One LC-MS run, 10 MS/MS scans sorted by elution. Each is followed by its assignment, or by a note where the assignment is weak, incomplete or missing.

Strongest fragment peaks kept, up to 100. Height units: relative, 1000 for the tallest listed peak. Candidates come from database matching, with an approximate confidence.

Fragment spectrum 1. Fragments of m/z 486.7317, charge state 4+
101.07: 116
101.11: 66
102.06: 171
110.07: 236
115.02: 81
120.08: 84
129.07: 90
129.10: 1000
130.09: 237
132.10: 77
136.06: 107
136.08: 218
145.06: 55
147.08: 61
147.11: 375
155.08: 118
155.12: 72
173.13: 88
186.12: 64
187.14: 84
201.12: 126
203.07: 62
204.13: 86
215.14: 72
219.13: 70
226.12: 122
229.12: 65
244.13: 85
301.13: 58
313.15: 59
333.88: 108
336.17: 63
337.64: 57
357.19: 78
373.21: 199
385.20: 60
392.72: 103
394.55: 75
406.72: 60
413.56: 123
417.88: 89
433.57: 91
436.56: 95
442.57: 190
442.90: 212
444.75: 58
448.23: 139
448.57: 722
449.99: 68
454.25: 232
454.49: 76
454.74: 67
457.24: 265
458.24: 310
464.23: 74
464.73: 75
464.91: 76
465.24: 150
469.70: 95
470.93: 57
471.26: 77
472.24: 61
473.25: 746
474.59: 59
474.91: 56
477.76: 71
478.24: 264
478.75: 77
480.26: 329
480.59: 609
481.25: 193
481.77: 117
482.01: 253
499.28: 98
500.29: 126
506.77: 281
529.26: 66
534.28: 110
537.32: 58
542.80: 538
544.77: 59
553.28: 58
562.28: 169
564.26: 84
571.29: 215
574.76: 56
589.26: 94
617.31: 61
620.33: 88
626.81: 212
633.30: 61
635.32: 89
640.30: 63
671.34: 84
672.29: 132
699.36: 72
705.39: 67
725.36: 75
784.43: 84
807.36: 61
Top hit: SN[Deamidated]KDGGNQEVEIARC[Carbamidomethyl]HK via the M+1 peak
Est. probability: 75%
Competing matches: SNKDGGN[Deamidated]QEVEIARC[Carbamidomethyl]HK via the M+1 peak (prob. 15%)
Source protein: cAMP-dependent protein kinase type II-alpha regulatory subunit (PRKAR2A, P13861)
Ions assigned (top candidate): [(147.11, "y1"), (671.34, "y5"), (336.17, "y5 2+"), (784.43, "y6"), (392.72, "y6 2+"), (457.24, "y7 2+"), (506.77, "y8 2+"), (571.29, "y9 2+"), (635.32, "y10 2+"), (203.07, "b2"), (337.64, "b7 2+"), (129.10, "y1-H2O"), (130.09, "y1-NH3"), (448.23, "y7-H2O 2+"), (562.28, "y9-H2O 2+"), (626.81, "y10-NH3 2+"), (313.15, "b3-H2O"), (101.07, "imm Q"), (101.11, "imm K"), (102.06, "imm E"), (110.07, "imm H")]

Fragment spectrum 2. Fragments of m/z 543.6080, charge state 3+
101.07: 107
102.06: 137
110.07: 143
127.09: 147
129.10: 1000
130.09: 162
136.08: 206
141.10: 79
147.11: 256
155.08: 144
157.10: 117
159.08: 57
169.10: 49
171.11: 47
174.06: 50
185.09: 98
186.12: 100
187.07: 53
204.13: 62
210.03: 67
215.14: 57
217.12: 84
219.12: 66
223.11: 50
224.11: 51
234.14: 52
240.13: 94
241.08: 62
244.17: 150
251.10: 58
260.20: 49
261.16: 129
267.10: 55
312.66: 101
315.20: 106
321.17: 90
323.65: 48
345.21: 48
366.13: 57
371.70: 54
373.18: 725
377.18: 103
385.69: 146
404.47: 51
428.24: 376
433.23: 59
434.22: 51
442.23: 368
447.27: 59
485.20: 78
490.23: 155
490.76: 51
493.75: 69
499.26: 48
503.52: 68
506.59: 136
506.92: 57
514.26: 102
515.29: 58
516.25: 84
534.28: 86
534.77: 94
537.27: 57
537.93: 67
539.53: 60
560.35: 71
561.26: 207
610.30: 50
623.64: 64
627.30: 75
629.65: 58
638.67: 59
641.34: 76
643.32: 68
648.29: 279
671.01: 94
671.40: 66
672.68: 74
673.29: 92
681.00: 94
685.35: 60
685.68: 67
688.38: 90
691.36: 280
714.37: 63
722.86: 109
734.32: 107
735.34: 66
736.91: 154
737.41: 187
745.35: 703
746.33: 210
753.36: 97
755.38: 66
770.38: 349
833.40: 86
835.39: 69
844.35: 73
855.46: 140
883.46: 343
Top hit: KGRSPDELPSAGGDGGK via the M+1 peak
Est. probability: 99%
Bond coverage: 10 of 16; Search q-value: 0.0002; Source protein: Protein diaphanous homolog 1 (DIAPH1, O60610)
Ions assigned: [(147.11, "y1"), (204.13, "y2"), (261.16, "y3"), (490.23, "y6"), (561.26, "y7"), (648.29, "y8"), (745.35, "y9"), (373.18, "y9 2+"), (186.12, "b2"), (641.34, "b6"), (321.17, "b6 2+"), (770.38, "b7"), (385.69, "b7 2+"), (883.46, "b8"), (442.23, "b8 2+"), (490.76, "b9 2+"), (534.28, "b10 2+"), (129.10, "y1-H2O"), (130.09, "y1-NH3"), (169.10, "b2-NH3"), (312.66, "b6-NH3 2+"), (753.36, "b7-NH3"), (377.18, "b7-NH3 2+"), (433.23, "b8-H2O 2+"), (537.27, "precursor-H2O 3+"), (485.20, "PSAGGD internal"), (102.06, "imm E")]

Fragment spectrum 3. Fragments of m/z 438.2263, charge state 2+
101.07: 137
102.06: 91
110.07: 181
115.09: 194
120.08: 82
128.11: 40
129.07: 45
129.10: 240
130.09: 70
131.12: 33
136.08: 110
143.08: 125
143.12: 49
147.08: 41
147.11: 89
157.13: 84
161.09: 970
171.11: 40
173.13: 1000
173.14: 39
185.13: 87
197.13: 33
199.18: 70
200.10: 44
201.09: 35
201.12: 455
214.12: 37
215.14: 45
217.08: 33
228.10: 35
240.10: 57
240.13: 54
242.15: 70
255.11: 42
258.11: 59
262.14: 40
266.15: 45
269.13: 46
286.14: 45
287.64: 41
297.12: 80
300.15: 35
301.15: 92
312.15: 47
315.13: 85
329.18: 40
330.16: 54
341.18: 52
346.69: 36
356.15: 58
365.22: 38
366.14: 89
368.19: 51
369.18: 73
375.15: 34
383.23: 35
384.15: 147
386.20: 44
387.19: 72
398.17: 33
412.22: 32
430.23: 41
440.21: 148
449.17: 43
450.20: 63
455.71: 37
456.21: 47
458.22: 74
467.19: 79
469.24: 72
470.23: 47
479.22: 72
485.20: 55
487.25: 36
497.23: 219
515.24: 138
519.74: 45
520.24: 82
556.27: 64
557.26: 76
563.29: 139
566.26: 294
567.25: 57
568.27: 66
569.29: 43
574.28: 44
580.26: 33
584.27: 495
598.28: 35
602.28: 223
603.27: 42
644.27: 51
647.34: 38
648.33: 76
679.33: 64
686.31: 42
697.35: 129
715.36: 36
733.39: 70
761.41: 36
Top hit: TVEGAGSIAA
Est. probability: 99%
Mass error: -1.8 ppm; Bond coverage: 6 of 9; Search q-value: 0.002; Source protein: Alpha-synuclein (SNCA, P37840)
Ions assigned: [(161.09, "y2"), (201.12, "b2"), (330.16, "b3"), (387.19, "b4"), (458.22, "b5"), (602.28, "b7"), (715.36, "b8"), (143.08, "y2-H2O"), (312.15, "b3-H2O"), (369.18, "b4-H2O"), (440.21, "b5-H2O"), (497.23, "b6-H2O"), (584.27, "b7-H2O"), (697.35, "b8-H2O"), (173.13, "a2"), (430.23, "a5"), (574.28, "a7"), (101.07, "GA-CO internal"), (129.07, "GA internal"), (157.13, "IA-CO internal"), (185.13, "IA internal"), (240.10, "EGA-H2O internal"), (258.11, "EGA internal"), (286.14, "VEG internal"), (315.13, "EGAG internal"), (329.18, "AGSI internal"), (102.06, "imm E")]

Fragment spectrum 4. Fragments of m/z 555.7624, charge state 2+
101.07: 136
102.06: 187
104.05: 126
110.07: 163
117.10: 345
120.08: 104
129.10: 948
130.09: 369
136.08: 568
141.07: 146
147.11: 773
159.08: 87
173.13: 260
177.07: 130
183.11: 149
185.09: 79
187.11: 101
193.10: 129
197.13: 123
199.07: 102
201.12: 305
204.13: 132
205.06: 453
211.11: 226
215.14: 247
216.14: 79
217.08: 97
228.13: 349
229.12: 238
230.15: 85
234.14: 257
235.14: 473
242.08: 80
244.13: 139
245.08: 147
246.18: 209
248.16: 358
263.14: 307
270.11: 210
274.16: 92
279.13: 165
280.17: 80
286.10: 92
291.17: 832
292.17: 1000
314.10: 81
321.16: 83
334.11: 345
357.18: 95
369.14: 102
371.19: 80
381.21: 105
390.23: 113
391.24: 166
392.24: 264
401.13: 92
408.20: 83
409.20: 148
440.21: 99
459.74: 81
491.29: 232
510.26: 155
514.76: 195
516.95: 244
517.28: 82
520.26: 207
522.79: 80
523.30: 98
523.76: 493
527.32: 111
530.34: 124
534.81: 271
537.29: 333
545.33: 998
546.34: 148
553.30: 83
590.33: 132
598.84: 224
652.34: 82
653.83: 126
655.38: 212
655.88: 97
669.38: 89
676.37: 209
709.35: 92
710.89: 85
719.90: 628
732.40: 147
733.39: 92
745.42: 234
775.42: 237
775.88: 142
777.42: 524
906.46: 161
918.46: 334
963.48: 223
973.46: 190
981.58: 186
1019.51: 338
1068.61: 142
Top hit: M[Oxidation]GETMPSITK
Est. probability: 99%
Mass error: +0.5 ppm; Bond coverage: 7 of 9; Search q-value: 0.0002; Source protein: Methylmalonate-semialdehyde/malonate-semialdehyde dehydrogenase [acylating], mitochondrial (ALDH6A1, Q02252)
Ions assigned: [(147.11, "y1"), (248.16, "y2"), (545.33, "y5"), (676.37, "y6"), (777.42, "y7"), (906.46, "y8"), (963.48, "y9"), (205.06, "b2"), (334.11, "b3"), (129.10, "y1-H2O"), (130.09, "y1-NH3"), (230.15, "y2-H2O"), (527.32, "y5-H2O"), (141.07, "b2-CH4SO"), (270.11, "b3-CH4SO"), (177.07, "a2"), (523.76, "precursor-CH4SO 2+"), (102.06, "imm E"), (104.05, "imm M")]

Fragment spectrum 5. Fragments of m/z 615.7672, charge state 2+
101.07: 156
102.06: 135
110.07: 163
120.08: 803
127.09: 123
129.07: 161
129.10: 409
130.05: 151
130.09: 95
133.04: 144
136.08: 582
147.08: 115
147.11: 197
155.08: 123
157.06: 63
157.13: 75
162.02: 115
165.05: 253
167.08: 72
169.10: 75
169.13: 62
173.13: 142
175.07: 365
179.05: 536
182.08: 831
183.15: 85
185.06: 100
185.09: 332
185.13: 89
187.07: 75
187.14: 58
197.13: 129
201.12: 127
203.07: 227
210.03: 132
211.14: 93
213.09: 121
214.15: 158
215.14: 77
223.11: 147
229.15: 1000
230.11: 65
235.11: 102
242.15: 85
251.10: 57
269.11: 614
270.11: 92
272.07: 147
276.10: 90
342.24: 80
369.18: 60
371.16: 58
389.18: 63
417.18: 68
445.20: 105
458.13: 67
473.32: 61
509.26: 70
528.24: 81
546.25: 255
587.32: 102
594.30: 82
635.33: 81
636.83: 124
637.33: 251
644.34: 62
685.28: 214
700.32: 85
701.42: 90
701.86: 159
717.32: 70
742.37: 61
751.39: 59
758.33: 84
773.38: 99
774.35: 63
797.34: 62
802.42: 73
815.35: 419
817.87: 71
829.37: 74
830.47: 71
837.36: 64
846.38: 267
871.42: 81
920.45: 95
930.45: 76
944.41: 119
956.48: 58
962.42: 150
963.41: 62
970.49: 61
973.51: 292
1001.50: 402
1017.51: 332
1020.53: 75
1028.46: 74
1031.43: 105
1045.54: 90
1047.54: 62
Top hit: DSGGKTPGDFSY
Est. probability: 99%
Mass error: -0.2 ppm; Bond coverage: 7 of 11; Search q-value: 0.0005; Source protein: Microtubule-associated protein 1B (MAP1B, P46821)
Ions assigned: [(182.08, "y1"), (269.11, "y2"), (685.28, "y6"), (1028.46, "y10"), (203.07, "b2"), (445.20, "b5"), (546.25, "b6"), (700.32, "b8"), (815.35, "b9"), (962.42, "b10"), (251.10, "y2-H2O"), (185.06, "b2-H2O"), (528.24, "b6-H2O"), (797.34, "b9-H2O"), (944.41, "b10-H2O"), (1031.43, "b11-H2O"), (175.07, "a2"), (270.11, "PGD internal"), (371.16, "TPGD internal"), (417.18, "PGDF internal"), (120.08, "imm F"), (136.08, "imm Y")]

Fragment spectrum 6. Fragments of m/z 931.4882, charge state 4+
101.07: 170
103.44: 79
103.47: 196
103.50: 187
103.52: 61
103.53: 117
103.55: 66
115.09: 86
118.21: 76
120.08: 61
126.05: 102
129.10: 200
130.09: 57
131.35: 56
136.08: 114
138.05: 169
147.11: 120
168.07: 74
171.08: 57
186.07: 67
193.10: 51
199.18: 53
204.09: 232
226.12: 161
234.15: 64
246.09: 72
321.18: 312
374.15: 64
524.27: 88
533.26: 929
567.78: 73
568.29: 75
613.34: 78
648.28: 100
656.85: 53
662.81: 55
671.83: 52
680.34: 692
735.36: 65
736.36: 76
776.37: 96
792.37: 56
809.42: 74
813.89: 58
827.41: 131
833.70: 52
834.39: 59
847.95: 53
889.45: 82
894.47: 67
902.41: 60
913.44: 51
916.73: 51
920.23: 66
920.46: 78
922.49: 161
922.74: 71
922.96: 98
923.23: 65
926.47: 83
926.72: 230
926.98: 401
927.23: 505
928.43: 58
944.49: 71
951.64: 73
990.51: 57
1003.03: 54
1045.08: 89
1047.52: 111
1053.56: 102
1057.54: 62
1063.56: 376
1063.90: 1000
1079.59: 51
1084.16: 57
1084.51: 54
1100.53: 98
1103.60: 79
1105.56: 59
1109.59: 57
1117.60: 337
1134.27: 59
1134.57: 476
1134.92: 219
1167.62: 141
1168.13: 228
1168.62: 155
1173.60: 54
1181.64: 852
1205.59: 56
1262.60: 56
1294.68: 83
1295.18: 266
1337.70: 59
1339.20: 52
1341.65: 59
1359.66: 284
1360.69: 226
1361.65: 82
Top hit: MNQLLSRTPALSPQRPLTTQQPQSGTLKDPDSSK via the M+2 peak
Est. probability: 99%
Bond coverage: 18 of 33; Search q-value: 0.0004; Source protein: Synapsin-2 (SYN2, Q92777)
Ions assigned: [(147.11, "y1"), (234.15, "y2"), (321.18, "y3"), (533.26, "y5"), (648.28, "y6"), (776.37, "y7"), (889.45, "y8"), (990.51, "y9"), (1047.52, "y10"), (524.27, "y10 2+"), (1134.57, "y11"), (567.78, "y11 2+"), (1262.60, "y12"), (1359.66, "y13"), (680.34, "y13 2+"), (926.47, "y26 3+"), (246.09, "b2"), (374.15, "b3"), (944.49, "b8"), (613.34, "b11 2+"), (656.85, "b12 2+"), (1117.60, "b20 2+"), (1181.64, "b21 2+"), (1337.70, "b24 2+"), (1063.56, "b29 3+"), (1134.27, "b31 3+"), (129.10, "y1-H2O"), (130.09, "y1-NH3"), (1341.65, "y13-H2O"), (671.83, "y13-NH3 2+"), (735.36, "y14-H2O 2+"), (1294.68, "b12-H2O"), (1045.08, "b19-NH3 2+"), (926.72, "precursor-NH3 4+"), (226.12, "PQ internal"), (101.07, "imm Q"), (568.29, "y11 2+ M+1"), (1063.90, "b29 3+ M+1")]

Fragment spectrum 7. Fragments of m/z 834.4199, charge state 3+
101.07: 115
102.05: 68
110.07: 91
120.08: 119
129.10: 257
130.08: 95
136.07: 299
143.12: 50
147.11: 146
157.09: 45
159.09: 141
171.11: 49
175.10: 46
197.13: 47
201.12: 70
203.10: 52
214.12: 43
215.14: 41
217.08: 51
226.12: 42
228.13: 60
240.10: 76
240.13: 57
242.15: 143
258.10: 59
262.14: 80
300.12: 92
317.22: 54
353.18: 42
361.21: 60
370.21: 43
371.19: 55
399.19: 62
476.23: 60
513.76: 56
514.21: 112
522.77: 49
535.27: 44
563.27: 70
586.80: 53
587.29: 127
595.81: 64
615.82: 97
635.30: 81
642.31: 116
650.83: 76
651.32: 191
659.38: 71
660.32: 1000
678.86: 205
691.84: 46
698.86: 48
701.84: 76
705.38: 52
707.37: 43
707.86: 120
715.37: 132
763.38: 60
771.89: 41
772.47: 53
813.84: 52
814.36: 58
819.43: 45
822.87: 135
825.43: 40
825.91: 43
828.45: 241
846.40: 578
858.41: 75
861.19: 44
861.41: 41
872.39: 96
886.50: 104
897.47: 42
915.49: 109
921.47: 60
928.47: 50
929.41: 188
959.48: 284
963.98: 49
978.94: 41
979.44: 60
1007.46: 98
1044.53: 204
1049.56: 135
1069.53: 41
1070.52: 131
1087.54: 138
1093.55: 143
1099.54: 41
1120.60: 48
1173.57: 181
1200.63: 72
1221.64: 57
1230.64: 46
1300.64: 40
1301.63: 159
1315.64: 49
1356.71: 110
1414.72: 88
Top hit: TTGARVELSEQ[Deamidated]QLQLWPSDVDK
Est. probability: 98%
Mass error: -2.7 ppm; Bond coverage: 16 of 21; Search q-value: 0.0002; Source protein: 2',3'-cyclic-nucleotide 3'-phosphodiesterase (CNP, P09543)
Ions assigned: [(147.11, "y1"), (262.14, "y2"), (361.21, "y3"), (476.23, "y4"), (563.27, "y5"), (660.32, "y6"), (846.40, "y7"), (959.48, "y8"), (1087.54, "y9"), (1200.63, "y10"), (203.10, "b2"), (715.37, "b7"), (828.45, "b8"), (915.49, "b9"), (1044.53, "b10"), (522.77, "b10 2+"), (1173.57, "b11"), (587.29, "b11 2+"), (1301.63, "b12"), (651.32, "b12 2+"), (1414.72, "b13"), (707.86, "b13 2+"), (771.89, "b14 2+"), (921.47, "b16 2+"), (130.08, "y1-NH3"), (642.31, "y6-H2O"), (1069.53, "y9-H2O"), (1070.52, "y9-NH3"), (535.27, "y9-H2O 2+"), (897.47, "b9-H2O"), (513.76, "b10-H2O 2+"), (698.86, "b13-H2O 2+"), (763.38, "b14-NH3 2+"), (819.43, "b15-H2O 2+"), (175.10, "a2"), (201.12, "LS internal"), (217.08, "SE internal"), (242.15, "QL internal"), (300.12, "PSD internal"), (370.21, "QLQ internal"), (371.19, "Q[Deamidated]QL internal"), (399.19, "PSDV internal"), (514.21, "PSDVD internal"), (101.07, "imm Q"), (102.05, "imm E"), (159.09, "imm W")]

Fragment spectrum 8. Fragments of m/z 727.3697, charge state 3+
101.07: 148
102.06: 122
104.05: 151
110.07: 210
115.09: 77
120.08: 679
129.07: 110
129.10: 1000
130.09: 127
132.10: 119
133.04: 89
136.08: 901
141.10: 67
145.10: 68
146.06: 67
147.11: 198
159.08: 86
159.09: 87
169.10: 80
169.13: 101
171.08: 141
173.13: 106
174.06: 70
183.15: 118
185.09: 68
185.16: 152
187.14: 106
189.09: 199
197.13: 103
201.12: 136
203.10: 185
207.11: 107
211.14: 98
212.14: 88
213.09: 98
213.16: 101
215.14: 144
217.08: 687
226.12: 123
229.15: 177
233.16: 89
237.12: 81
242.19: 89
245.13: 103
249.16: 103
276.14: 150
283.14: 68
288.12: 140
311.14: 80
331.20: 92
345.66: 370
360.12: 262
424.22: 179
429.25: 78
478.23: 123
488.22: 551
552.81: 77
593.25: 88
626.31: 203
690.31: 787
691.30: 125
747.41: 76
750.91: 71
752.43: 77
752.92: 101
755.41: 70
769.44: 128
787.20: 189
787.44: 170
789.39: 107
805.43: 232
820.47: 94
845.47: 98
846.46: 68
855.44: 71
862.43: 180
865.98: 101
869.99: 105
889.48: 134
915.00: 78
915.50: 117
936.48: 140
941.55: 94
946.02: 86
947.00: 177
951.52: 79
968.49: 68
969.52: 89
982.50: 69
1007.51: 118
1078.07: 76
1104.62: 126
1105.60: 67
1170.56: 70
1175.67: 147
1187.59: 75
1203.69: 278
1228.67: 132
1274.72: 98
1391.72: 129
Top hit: TDAPLNIRSIFYVPDM[Oxidation]KPS
Est. probability: 98%
Mass error: -5.1 ppm; Bond coverage: 8 of 18; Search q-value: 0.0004; Source protein: Heat shock protein 75 kDa, mitochondrial (TRAP1, Q12931)
Ions assigned: [(203.10, "y2"), (331.20, "y3"), (478.23, "y4"), (690.31, "y6"), (345.66, "y6 2+"), (789.39, "y7"), (947.00, "y16 2+"), (217.08, "b2"), (288.12, "b3"), (1228.67, "b11"), (1391.72, "b12"), (185.09, "y2-H2O"), (626.31, "y6-CH4SO"), (889.48, "y15-H2O 2+"), (915.00, "y16-CH4SO 2+"), (189.09, "a2"), (360.12, "PDM[Oxidation] internal"), (424.22, "IFY internal"), (488.22, "PDM[Oxidation]K internal"), (104.05, "imm M"), (120.08, "imm F"), (136.08, "imm Y"), (915.50, "y16-CH4SO 2+ M+1")]

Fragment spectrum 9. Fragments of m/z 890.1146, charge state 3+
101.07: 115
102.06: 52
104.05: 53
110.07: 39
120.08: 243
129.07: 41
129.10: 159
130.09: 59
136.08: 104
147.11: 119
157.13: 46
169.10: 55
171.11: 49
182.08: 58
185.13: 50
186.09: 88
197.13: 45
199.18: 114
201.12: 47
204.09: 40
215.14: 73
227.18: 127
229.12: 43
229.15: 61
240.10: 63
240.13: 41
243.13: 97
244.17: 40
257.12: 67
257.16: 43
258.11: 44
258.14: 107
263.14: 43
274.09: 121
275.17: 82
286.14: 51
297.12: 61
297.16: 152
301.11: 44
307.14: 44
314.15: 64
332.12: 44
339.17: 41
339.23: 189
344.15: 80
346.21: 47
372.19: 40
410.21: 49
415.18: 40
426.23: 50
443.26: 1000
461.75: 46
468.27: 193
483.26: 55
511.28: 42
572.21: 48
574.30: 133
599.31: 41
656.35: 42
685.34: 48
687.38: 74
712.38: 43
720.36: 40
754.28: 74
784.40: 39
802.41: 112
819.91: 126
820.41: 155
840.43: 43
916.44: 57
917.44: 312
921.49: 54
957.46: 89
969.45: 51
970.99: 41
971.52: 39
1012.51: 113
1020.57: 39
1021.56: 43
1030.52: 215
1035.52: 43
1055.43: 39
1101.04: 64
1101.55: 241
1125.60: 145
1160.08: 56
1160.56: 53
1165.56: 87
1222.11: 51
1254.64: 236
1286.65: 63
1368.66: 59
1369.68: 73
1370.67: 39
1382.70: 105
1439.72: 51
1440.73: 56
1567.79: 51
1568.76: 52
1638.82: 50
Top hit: none found

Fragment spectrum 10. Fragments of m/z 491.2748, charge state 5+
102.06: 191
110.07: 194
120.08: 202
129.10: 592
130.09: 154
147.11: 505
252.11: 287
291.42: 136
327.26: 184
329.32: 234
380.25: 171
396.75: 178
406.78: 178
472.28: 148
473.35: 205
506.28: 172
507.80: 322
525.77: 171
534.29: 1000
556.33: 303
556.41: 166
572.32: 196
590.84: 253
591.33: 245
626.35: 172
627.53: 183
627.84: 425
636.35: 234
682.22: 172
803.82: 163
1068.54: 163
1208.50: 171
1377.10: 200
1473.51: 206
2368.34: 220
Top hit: NHIFRLTQGLQEALDRADLLK via the M+1 peak
Est. probability: 90%
Bond coverage: 7 of 20; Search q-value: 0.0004; Source protein: Citron Rho-interacting kinase (CIT, O14578)
Ions assigned: [(147.11, "y1"), (472.28, "y8 2+"), (507.80, "y9 2+"), (572.32, "y10 2+"), (636.35, "y11 2+"), (252.11, "b2"), (534.29, "b9 2+"), (590.84, "b10 2+"), (129.10, "y1-H2O"), (130.09, "y1-NH3"), (627.84, "y11-NH3 2+"), (525.77, "b9-NH3 2+"), (102.06, "imm E"), (110.07, "imm H"), (120.08, "imm F")]

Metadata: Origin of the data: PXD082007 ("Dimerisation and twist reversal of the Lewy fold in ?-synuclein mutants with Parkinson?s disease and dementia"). Taxon: Homo sapiens. Protein digestion was performed with trypsin. Fragmentation was carried out by HCD.